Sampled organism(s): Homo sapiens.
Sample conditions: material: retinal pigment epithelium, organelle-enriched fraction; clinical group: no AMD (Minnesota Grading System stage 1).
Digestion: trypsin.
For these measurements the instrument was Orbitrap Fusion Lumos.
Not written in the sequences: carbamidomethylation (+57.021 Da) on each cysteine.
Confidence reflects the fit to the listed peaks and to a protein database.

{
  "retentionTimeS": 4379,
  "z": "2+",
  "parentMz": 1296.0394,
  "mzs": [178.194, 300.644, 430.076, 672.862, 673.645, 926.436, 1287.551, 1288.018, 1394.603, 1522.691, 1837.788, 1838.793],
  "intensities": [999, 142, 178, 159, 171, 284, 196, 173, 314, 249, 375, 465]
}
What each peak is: y7 926.436 | y11 1394.603 | y12 +Q 1522.691 | y15 +PSM 1837.788 | p-NH3++ 1287.551 | y15 M+1 1838.793
Candidates:
  SASAYCNPSMQAEMHMEQSLYR (tentative)
Observed mass: 2590.064 Da